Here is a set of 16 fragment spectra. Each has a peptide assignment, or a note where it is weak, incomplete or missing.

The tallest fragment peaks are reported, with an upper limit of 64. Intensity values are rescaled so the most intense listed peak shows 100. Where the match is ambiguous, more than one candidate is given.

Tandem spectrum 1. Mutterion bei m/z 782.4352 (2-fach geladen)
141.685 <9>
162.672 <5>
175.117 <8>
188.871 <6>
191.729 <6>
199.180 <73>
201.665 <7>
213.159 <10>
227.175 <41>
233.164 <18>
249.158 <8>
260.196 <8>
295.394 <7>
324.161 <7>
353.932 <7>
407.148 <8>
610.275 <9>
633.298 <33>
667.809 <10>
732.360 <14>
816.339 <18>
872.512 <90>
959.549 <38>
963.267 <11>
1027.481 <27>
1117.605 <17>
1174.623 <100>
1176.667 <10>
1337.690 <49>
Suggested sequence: LLYGGTSPTAETILK (0.90)
Modifications: none
Calculated monoisotopic mass: 1562.8556 Da
Bond coverage: 6 of 14
Precursor neutral mass: 1562.856 Da
Specificity: one end was not made by the enzyme
Fragment matches: 260.196 is y2 +LK; 872.512 is y8; 959.549 is y9 +S; 1117.605 is y11 +GT; 1174.623 is y12 +G; 1337.690 is y13 +Y; 227.175 is b2 +LL; 199.180 is a2

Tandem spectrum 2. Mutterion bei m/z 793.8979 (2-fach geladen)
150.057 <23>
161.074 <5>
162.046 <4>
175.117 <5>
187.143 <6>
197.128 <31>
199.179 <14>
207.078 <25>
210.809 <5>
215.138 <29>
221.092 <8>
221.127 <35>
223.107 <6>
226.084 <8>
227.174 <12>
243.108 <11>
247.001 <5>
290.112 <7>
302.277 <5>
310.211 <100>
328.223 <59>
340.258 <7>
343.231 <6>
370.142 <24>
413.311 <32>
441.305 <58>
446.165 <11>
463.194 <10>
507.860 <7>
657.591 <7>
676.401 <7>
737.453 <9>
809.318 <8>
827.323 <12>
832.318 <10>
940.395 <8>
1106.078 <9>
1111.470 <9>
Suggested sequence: ITLIIGGSYGAGNYGM (0.90)
Modifications: none
Calculated monoisotopic mass: 1585.7810 Da
Bond coverage: 7 of 15
Precursor neutral mass: 1585.781 Da
Specificity: one end was not made by the enzyme
Fragment matches: 150.057 is y1 +M; 207.078 is y2 +G; 370.142 is y3 +Y; 832.318 is y8; 215.138 is b2 +IT; 328.223 is b3 +L; 441.305 is b4 +I; 197.128 is b2-18; 310.211 is b3-18; 737.453 is b8-18; 187.143 is a2; 413.311 is a4; 199.179 is LI-28 internal; 221.092 is YG internal; 227.174 is LI internal; 243.108 is AGN internal; 340.258 is LII internal

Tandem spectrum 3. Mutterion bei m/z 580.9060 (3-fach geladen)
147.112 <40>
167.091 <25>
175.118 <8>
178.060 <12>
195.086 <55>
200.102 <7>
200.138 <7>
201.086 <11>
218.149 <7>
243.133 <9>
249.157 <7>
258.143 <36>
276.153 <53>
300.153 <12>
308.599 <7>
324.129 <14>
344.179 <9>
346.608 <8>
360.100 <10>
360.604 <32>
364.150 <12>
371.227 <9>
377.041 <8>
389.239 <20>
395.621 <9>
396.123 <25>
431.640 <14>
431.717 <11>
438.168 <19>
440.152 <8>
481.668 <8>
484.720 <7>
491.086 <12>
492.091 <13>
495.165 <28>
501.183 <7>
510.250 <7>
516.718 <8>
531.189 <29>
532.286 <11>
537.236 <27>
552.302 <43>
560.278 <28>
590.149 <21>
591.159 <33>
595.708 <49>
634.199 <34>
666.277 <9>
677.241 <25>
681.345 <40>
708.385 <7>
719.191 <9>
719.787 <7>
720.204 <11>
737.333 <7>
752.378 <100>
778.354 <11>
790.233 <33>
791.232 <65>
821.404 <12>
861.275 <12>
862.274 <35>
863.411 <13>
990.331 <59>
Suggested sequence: GHENVEAAQAEYIEK + an iron(III) ion in place of three protons (+52.911 Da) (site open) (0.90)
Precursor neutral mass: 1739.696 Da
Fragment matches: 147.112 is y1 +K; 276.153 is y2 +E; 389.239 is y3 +I; 552.302 is y4 +Y; 681.345 is y5 +E; 752.378 is y6 +A; 195.086 is b2 +GH; 324.129 is b3 +E; 438.168 is b4 +N; 537.236 is b5 +V; 719.191 is b6 +E[Cation:Fe]; 360.100 is b6^2; 790.233 is b7 +A; 395.621 is b7^2; 861.275 is b8 +A; 495.165 is b9^2 +Q; 258.143 is y2-18; 371.227 is y3-18; 863.411 is y7-17; 431.717 is y7-18^2; 167.091 is a2; 200.102 is AQ internal; 201.086 is AE internal; 243.133 is IE internal; 364.150 is AEY internal

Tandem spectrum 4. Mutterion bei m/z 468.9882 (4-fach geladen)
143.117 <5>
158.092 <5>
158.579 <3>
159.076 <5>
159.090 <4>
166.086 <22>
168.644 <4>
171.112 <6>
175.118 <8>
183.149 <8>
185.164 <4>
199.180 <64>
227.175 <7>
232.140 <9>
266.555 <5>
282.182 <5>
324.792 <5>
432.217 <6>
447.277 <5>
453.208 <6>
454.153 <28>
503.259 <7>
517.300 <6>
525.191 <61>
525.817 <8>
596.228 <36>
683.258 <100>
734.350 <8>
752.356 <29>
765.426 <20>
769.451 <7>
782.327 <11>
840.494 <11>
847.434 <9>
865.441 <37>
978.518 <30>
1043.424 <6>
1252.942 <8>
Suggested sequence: LIEGLSHEVIVSAAC[Cysteinyl]GR (0.90)
Modifications: cysteinylation on C15
Calculated monoisotopic mass: 1871.9234 Da
Bond coverage: 9 of 16
Precursor neutral mass: 1871.924 Da
Fragment matches: 175.118 is y1 +R; 232.140 is y2 +G; 454.153 is y3 +C[Cysteinyl]; 525.191 is y4 +A; 596.228 is y5 +A; 683.258 is y6 +S; 782.327 is y7 +V; 227.175 is b2 +LI; 978.518 is b9; 158.092 is y1-17; 199.180 is a2; 143.117 is GL-28 internal; 159.076 is SA internal; 171.112 is GL internal; 453.208 is SHEV internal

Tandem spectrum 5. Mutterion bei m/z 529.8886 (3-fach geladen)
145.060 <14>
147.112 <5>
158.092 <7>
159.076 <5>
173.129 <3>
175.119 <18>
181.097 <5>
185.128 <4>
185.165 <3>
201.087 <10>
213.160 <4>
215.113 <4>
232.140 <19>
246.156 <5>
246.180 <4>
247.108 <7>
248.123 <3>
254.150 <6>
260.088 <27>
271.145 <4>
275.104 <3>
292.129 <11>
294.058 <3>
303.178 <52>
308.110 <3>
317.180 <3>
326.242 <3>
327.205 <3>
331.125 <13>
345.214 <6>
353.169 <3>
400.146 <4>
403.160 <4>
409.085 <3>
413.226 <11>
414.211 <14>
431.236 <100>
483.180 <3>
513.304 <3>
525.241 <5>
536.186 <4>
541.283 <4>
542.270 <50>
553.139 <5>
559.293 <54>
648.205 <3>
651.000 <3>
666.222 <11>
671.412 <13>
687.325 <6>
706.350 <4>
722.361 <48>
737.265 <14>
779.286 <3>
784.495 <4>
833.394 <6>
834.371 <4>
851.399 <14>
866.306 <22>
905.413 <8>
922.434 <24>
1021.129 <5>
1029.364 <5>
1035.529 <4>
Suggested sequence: SGDAC[Cysteinyl]IAEYQQAGR (0.90)
Modifications: cysteinylation on C5
Calculated monoisotopic mass: 1586.6453 Da
Bond coverage: 12 of 13
Precursor neutral mass: 1586.644 Da
Fragment matches: 175.119 is y1 +R; 232.140 is y2 +G; 303.178 is y3 +A; 431.236 is y4 +Q; 559.293 is y5 +Q; 722.361 is y6 +Y; 851.399 is y7 +E; 922.434 is y8 +A; 1035.529 is y9 +I; 145.060 is b2 +SG; 260.088 is b3 +D; 331.125 is b4 +A; 553.139 is b5 +C[Cysteinyl]; 666.222 is b6 +I; 737.265 is b7 +A; 866.306 is b8 +E; 1029.364 is b9 +Y; 158.092 is y1-17; 215.113 is y2-17; 413.226 is y4-18; 414.211 is y4-17; 542.270 is y5-17; 353.169 is y6-17^2; 833.394 is y7-18; 834.371 is y7-17; 905.413 is y8-17; 648.205 is b6-18; 185.128 is IA internal; 201.087 is AE internal; 292.129 is YQ internal; 294.058 is AC[Cysteinyl] internal; 409.085 is DAC[Cysteinyl] internal; 536.186 is C[Cysteinyl]IAE internal

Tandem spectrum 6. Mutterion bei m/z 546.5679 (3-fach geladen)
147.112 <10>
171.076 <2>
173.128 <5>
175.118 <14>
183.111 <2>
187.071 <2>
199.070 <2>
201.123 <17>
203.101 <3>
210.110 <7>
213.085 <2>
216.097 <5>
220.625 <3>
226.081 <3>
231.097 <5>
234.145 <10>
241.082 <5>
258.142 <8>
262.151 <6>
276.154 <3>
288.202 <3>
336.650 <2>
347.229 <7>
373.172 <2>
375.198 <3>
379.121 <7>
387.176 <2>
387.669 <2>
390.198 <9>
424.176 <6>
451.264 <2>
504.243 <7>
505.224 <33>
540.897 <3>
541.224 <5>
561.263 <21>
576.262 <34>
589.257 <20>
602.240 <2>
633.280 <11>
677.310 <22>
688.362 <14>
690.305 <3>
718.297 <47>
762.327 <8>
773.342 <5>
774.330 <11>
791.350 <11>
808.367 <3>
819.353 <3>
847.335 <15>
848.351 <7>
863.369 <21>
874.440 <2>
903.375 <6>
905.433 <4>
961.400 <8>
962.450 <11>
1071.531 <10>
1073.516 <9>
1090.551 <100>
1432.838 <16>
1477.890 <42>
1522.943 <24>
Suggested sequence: C[Cysteinyl]RPLEENTADNEK (0.85)
Modifications: cysteinylation on C1
Calculated monoisotopic mass: 1636.6821 Da
Bond coverage: 10 of 12
Precursor neutral mass: 1636.682 Da
Fragment matches: 147.112 is y1 +K; 276.154 is y2 +E; 390.198 is y3 +N; 505.224 is y4 +D; 576.262 is y5 +A; 677.310 is y6 +T; 791.350 is y7 +N; 379.121 is b2 +C[Cysteinyl]R; 589.257 is b4 +PL; 718.297 is b5 +E; 847.335 is b6 +E; 424.176 is b6^2; 258.142 is y2-18; 373.172 is y3-17; 773.342 is y7-18; 774.330 is y7-17; 387.176 is y7-18^2; 387.669 is y7-17^2; 903.375 is y8-17; 561.263 is a4; 690.305 is a5; 540.897 is parent-17^3

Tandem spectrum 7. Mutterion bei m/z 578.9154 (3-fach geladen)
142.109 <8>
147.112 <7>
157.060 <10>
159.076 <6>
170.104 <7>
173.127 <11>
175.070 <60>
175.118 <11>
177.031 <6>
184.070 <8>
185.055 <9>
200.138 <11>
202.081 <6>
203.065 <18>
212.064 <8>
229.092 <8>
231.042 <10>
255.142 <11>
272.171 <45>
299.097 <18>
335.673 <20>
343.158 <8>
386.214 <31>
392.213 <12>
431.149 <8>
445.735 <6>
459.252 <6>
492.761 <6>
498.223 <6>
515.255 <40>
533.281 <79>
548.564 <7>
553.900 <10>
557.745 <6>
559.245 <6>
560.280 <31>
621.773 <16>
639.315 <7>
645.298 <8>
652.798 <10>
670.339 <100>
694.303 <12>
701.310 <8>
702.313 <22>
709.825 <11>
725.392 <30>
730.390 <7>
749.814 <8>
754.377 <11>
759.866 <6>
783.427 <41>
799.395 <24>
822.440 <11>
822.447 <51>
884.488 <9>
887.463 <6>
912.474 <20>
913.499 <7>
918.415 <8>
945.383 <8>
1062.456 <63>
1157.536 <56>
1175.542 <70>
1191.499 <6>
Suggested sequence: DSNNLC[Glutathione]LHFNPR (0.90)
Modifications: glutathionylation on C6
Calculated monoisotopic mass: 1733.7250 Da
Bond coverage: 10 of 11
Precursor neutral mass: 1733.724 Da
Fragment matches: 175.118 is y1 +R; 272.171 is y2 +P; 386.214 is y3 +N; 533.281 is y4 +F; 670.339 is y5 +H; 335.673 is y5^2; 783.427 is y6 +L; 392.213 is y6^2; 1191.499 is y7 +C[Glutathione]; 652.798 is y8^2 +L; 709.825 is y9^2 +N; 203.065 is b2 +DS; 431.149 is b4 +NN; 255.142 is y2-17; 701.310 is y9-17^2; 185.055 is b2-18; 299.097 is b3-18; 175.070 is a2; 184.070 is SN-18 internal; 202.081 is SN internal; 229.092 is NN internal

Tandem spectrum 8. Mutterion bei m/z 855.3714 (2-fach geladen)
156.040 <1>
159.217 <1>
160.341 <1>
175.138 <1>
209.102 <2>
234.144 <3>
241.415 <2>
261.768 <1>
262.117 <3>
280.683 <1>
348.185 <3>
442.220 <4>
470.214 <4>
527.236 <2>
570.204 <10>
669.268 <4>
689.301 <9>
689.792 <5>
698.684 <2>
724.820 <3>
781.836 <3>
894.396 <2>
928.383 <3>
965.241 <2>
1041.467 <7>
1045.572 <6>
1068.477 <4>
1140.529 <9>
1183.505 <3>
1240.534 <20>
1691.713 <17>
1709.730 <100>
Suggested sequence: FNAHGDANTIVC[Cysteinyl]NSK (0.90)
Modifications: cysteinylation on C12
Calculated monoisotopic mass: 1708.7297 Da
Bond coverage: 11 of 14
Precursor neutral mass: 1708.728 Da
Fragment matches: 234.144 is y2 +SK; 348.185 is y3 +N; 570.204 is y4 +C[Cysteinyl]; 669.268 is y5 +V; 1068.477 is y9; 1183.505 is y10 +D; 1240.534 is y11 +G; 689.301 is y12^2 +H; 724.820 is y13^2 +A; 781.836 is y14^2 +N; 262.117 is b2 +FN; 470.214 is b4 +AH; 527.236 is b5 +G; 928.383 is b9; 1041.467 is b10 +I; 1140.529 is b11 +V; 442.220 is a4; 1709.730 is parent

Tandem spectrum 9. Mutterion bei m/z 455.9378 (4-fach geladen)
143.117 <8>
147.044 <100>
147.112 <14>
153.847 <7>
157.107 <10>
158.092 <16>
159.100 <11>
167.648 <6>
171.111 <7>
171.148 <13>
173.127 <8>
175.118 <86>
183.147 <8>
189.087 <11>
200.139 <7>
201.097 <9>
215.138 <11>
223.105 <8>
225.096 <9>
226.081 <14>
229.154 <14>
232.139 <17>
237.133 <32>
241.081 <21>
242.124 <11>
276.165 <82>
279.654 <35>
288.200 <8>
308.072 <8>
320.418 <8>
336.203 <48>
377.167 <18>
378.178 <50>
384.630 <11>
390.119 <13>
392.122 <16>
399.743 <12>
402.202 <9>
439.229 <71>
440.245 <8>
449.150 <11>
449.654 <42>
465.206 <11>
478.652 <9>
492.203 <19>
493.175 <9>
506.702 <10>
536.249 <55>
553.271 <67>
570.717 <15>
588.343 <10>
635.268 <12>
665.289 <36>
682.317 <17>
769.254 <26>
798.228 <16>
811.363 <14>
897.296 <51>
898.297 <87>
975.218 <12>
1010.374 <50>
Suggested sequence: VVHSYEELEENYTR and an iron(III) ion in place of three protons (+52.911 Da), position not fixed by the fragments (0.90)
Precursor neutral mass: 1819.722 Da
Fragment matches: 175.118 is y1 +R; 276.165 is y2 +T; 439.229 is y3 +Y; 553.271 is y4 +N; 682.317 is y5 +E; 811.363 is y6 +E; 336.203 is b3 +VVH; 384.630 is b6^2 +SYE[Cation:Fe]; 897.296 is b7 +E; 449.150 is b7^2; 1010.374 is b8 +L; 157.107 is y1-18; 158.092 is y1-17; 536.249 is y4-17; 665.289 is y5-17; 171.148 is a2; 225.096 is HS internal; 237.133 is VH internal

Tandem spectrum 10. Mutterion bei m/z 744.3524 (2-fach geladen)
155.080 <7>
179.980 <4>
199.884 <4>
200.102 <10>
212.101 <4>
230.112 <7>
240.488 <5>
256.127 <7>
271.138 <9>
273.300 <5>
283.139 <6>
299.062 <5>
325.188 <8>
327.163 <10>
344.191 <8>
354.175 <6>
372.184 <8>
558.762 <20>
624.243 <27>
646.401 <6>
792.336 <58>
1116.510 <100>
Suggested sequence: GAAATPGGLPAPC[Cysteinyl]ASK (0.35)
Precursor neutral mass: 1486.690 Da
Fragment matches: 624.243 is y5; 792.336 is y7 +PA; 1116.510 is y11; 558.762 is y11^2; 200.102 is b3 +GAA; 271.138 is b4 +A; 372.184 is b5 +T; 354.175 is b5-18; 344.191 is a5; 155.080 is PG internal; 212.101 is PGG internal; 256.127 is TPG internal; 327.163 is ATPG internal

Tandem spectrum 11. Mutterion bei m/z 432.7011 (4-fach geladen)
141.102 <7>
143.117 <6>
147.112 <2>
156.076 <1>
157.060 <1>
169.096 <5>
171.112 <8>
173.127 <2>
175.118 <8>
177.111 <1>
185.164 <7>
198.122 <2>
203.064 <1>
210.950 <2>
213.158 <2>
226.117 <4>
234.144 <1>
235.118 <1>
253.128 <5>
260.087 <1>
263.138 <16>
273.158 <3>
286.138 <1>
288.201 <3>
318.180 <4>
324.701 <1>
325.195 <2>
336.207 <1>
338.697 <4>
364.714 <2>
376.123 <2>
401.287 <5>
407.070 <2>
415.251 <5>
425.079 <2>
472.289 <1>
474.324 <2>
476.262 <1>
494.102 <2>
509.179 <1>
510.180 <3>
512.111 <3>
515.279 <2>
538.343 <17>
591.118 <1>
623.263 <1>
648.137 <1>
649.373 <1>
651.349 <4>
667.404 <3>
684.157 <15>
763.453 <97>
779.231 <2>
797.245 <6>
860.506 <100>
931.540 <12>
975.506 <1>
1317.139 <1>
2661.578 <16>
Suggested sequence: C[Cysteinyl]SDSDGLAPPQHLIR (0.85)
Modifications: cysteinylation on C1
Calculated monoisotopic mass: 1726.7767 Da
Bond coverage: 10 of 14
Precursor neutral mass: 1726.775 Da
Fragment matches: 175.118 is y1 +R; 288.201 is y2 +I; 401.287 is y3 +L; 538.343 is y4 +H; 763.453 is y6 +PQ; 860.506 is y7 +P; 931.540 is y8 +A; 425.079 is b3 +C[Cysteinyl]SD; 512.111 is b4 +S; 684.157 is b6 +DG; 797.245 is b7 +L; 649.373 is y5-17; 407.070 is b3-18; 494.102 is b4-18; 779.231 is b7-18; 141.102 is AP-28 internal; 143.117 is GL-28 internal; 169.096 is AP internal; 171.112 is GL internal; 198.122 is PQ-28 internal; 203.064 is SD internal; 226.117 is PQ internal; 260.087 is SDG internal; 286.138 is DGL internal; 476.262 is PQHL internal

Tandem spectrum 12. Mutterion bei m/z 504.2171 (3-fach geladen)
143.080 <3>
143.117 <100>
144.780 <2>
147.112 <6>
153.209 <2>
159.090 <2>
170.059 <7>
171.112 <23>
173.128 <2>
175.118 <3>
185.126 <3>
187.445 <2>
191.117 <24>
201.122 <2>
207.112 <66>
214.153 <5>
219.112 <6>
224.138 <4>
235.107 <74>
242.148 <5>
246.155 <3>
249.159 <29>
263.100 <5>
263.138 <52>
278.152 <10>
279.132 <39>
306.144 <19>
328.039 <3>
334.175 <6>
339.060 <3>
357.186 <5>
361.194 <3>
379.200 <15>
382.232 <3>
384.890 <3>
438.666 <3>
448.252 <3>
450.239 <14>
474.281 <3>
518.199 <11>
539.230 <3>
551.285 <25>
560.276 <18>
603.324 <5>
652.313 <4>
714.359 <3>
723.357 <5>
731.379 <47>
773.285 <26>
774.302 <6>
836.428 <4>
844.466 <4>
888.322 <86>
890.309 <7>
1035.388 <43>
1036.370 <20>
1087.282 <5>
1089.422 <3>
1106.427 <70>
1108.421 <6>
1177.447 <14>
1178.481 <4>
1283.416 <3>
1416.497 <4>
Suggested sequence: GLYAAFDC[Cysteinyl]TATMK (0.90)
Modifications: cysteinylation on C8
Calculated monoisotopic mass: 1509.6302 Da
Bond coverage: 10 of 12
Precursor neutral mass: 1509.629 Da
Fragment matches: 147.112 is y1 +K; 278.152 is y2 +M; 379.200 is y3 +T; 450.239 is y4 +A; 551.285 is y5 +T; 888.322 is y7 +DC[Cysteinyl]; 1035.388 is y8 +F; 518.199 is y8^2; 1106.427 is y9 +A; 171.112 is b2 +GL; 334.175 is b3 +Y; 143.117 is a2; 143.080 is AA internal; 191.117 is AF-28 internal; 207.112 is YA-28 internal; 219.112 is AF internal; 235.107 is YA internal; 263.100 is FD internal; 306.144 is YAA internal

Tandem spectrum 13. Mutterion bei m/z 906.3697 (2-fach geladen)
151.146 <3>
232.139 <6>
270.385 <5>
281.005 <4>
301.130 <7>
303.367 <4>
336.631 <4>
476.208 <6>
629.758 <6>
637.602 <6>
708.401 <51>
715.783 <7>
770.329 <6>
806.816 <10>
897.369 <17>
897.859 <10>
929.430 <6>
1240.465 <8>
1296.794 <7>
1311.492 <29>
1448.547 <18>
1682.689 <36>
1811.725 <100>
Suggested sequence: TVYHAEEVQC[Glutathione]DGR (0.40)
Precursor neutral mass: 1810.725 Da
Fragment matches: 232.139 is y2 +GR; 1240.465 is y8; 1311.492 is y9 +A; 1448.547 is y10 +H; 929.430 is b8; 715.783 is y10-18^2; 897.369 is parent-18^2; 897.859 is parent-17^2; 1811.725 is parent

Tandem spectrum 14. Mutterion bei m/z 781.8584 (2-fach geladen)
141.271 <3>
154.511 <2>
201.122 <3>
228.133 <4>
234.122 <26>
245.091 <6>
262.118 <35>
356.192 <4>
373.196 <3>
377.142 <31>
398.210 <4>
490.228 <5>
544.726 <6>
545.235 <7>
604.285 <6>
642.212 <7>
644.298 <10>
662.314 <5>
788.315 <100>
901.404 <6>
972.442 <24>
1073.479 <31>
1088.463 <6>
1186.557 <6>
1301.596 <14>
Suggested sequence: NFDLTAIPC[Cysteinyl]ANHK (0.85)
Modifications: cysteinylation on C9
Calculated monoisotopic mass: 1561.7017 Da
Bond coverage: 7 of 12
Precursor neutral mass: 1561.702 Da
Fragment matches: 398.210 is y3 +NHK; 788.315 is y6 +PC[Cysteinyl]A; 901.404 is y7 +I; 972.442 is y8 +A; 1073.479 is y9 +T; 1186.557 is y10 +L; 1301.596 is y11 +D; 262.118 is b2 +NF; 377.142 is b3 +D; 490.228 is b4 +L; 662.314 is b6 +TA; 245.091 is b2-17; 644.298 is b6-18; 234.122 is a2; 642.212 is PC[Cysteinyl]ANH internal

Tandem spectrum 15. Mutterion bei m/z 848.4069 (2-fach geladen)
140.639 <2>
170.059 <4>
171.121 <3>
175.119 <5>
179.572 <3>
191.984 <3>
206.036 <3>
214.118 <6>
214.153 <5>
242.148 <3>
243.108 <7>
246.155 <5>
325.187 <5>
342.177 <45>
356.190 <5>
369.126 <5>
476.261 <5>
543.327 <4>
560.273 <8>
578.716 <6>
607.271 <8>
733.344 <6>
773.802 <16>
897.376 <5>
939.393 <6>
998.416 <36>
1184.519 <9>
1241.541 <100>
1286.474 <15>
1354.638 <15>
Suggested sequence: VNQIGSVTESLQAC[Cysteinyl]K (0.90)
Modifications: cysteinylation on C14
Calculated monoisotopic mass: 1694.7968 Da
Bond coverage: 7 of 14
Precursor neutral mass: 1694.799 Da
Fragment matches: 369.126 is y2 +C[Cysteinyl]K; 897.376 is y7; 998.416 is y8 +T; 1184.519 is y10 +SV; 1241.541 is y11 +G; 1354.638 is y12 +I; 214.118 is b2 +VN; 342.177 is b3 +Q; 733.344 is y13-17^2; 214.153 is QI-28 internal; 242.148 is QI internal; 243.108 is NQ internal; 356.190 is NQI internal

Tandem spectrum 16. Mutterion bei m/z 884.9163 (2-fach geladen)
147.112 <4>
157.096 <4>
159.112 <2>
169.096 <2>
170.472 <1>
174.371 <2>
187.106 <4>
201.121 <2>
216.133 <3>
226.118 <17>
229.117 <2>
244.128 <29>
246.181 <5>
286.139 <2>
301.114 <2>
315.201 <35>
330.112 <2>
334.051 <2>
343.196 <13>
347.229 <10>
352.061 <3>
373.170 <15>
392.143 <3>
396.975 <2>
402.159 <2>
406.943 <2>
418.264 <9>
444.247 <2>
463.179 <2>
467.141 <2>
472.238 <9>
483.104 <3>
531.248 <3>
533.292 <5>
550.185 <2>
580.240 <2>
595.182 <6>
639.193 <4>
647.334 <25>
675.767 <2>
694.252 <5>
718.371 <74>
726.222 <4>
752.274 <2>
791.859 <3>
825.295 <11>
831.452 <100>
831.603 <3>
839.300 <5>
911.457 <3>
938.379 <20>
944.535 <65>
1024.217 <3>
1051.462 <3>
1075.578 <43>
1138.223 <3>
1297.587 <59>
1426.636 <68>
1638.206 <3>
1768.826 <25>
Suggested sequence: VSGVEC[Cysteinyl]MIIANDATVK (0.90)
Modifications: cysteinylation on C6
Calculated monoisotopic mass: 1767.8205 Da
Bond coverage: 14 of 15
Precursor neutral mass: 1767.818 Da
Fragment matches: 147.112 is y1 +K; 246.181 is y2 +V; 347.229 is y3 +T; 418.264 is y4 +A; 533.292 is y5 +D; 647.334 is y6 +N; 718.371 is y7 +A; 831.452 is y8 +I; 944.535 is y9 +I; 1075.578 is y10 +M; 1297.587 is y11 +C[Cysteinyl]; 1426.636 is y12 +E; 791.859 is y14^2 +GV; 187.106 is b2 +VS; 244.128 is b3 +G; 343.196 is b4 +V; 472.238 is b5 +E; 694.252 is b6 +C[Cysteinyl]; 825.295 is b7 +M; 938.379 is b8 +I; 1051.462 is b9 +I; 169.096 is b2-18; 226.118 is b3-18; 159.112 is a2; 216.133 is a3; 315.201 is a4; 1768.826 is parent; 157.096 is GV internal; 201.121 is TV internal; 229.117 is VE internal; 286.139 is GVE internal; 301.114 is AND internal; 334.051 is EC[Cysteinyl]-18 internal; 352.061 is EC[Cysteinyl] internal; 373.170 is SGVE internal; 402.159 is NDAT internal; 467.141 is C[Cysteinyl]MI internal; 483.104 is EC[Cysteinyl]M internal

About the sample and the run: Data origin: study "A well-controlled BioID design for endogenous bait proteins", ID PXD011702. Source organism: Homo sapiens. The sample was digested using trypsin. Spectra were acquired on Q Exactive. The software merged each recognised isotope cluster into one peak at charge 1.